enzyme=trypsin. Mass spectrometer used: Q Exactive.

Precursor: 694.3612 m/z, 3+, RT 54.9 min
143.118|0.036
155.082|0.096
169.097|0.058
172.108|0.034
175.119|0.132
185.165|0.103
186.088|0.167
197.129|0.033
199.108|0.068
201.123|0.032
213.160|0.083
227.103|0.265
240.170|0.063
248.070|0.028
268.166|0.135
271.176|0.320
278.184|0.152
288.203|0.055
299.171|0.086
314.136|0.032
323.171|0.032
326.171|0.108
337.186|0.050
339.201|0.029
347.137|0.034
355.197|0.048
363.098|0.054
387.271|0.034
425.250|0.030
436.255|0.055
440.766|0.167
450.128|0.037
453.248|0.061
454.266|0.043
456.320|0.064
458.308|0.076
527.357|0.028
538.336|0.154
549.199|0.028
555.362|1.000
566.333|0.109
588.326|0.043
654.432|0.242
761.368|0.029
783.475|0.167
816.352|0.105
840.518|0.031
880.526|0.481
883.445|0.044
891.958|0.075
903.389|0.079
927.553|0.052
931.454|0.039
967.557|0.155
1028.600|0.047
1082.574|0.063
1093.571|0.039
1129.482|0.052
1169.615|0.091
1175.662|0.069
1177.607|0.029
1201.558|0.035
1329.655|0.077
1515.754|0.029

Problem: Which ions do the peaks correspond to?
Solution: 175.119 y1+ +R; 288.203 y2+ +L; 387.271 y3+ +V; 458.308 y4+ +A; 555.362 y5+ +P; 278.184 y5++; 654.432 y6+ +V; 783.475 y7+ +E; 880.526 y8+ +P; 440.766 y8++; 967.557 y9+ +S; 1082.574 y10+ +D; 1169.615 y11+ +S; 1329.655 y12+ +C[+57.0215]; 1515.754 y14+ +SV; 891.958 y17++ +PGI; 186.088 b3+ +AGG; 299.171 b4+ +L; 453.248 b6+ +PG; 566.333 b7+ +I; 1201.558 b13+; 271.176 y2-NH3+; 538.336 y5-NH3+; 883.445 y17-NH3++; 425.250 a6+; 155.082 internal PG; 169.097 internal PA; 197.129 internal VP; 199.108 internal PE-CO; 201.123 internal IS; 227.103 internal PE; 248.070 internal C[+57.0215]S; 268.166 internal GLP; 314.136 internal SPE; 326.171 internal PEV; 347.137 internal SVC[+57.0215]; 355.197 internal PGIS; 363.098 internal C[+57.0215]SD; 450.128 internal C[+57.0215]SDS; 454.266 internal PGISV

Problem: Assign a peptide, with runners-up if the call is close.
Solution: AGGLPGISVC[+57.0215]SDSPEVPAVLR, probability 0.99
Likely also present: VLFTSAELAPIVK, 2+, precursor 694.41. Ions: 213.160 b2+; 456.320 y4+; 527.357 y5+; 840.518 y8+; 927.553 y9+; 1028.600 y10+; 1175.662 y11+